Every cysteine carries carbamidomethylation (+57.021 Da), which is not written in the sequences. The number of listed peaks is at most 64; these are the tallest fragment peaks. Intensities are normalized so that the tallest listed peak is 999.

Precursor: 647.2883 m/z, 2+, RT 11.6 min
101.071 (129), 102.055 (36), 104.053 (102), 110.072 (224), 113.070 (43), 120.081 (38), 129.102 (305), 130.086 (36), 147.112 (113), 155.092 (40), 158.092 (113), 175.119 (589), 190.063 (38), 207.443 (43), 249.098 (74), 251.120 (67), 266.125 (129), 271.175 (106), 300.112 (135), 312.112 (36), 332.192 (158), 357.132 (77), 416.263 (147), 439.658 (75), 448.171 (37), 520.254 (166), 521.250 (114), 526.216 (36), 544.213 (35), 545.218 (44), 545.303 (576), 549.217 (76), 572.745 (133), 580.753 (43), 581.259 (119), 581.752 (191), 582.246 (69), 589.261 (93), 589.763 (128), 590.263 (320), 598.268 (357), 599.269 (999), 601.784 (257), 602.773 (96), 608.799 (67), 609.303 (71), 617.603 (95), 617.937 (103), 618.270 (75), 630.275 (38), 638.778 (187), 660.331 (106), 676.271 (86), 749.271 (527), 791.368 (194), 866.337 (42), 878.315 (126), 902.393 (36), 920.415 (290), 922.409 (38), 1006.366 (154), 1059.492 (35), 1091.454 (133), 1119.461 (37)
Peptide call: [Acetyl]-M[Oxidation]NCEREQLR
P(correct): 90%
Modifications: acetylation on the N-terminus and oxidation on M1
Calculated monoisotopic mass: 1292.5602 Da
Precursor error: +1.5 ppm
Intensity explained: 33%
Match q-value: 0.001
Observed mass: 1292.562 Da
Order taken from the database: M1-R5
Annotation: 101.07 is imm(Q), 102.06 is imm(E), 104.05 is imm(M), 158.09 is y1-NH3, 175.12 is y1, 271.18 is y2-NH3, 416.26 is y3, 439.66 is b6++, 545.30 is y4, 638.78 is p-NH3++, 749.27 is b5, 878.32 is b6, 1006.37 is b7, 1091.45 is a8, 1119.46 is b8

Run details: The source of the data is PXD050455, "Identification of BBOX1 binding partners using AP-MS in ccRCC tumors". The sample was taken from Homo sapiens. Sample conditions: material: cell-derived xenograft tumor; extract: HA-agarose immunoprecipitate, tryptic digest. Proteins were cut into peptides with trypsin. How were the spectra acquired? On Q Exactive HF, using HCD.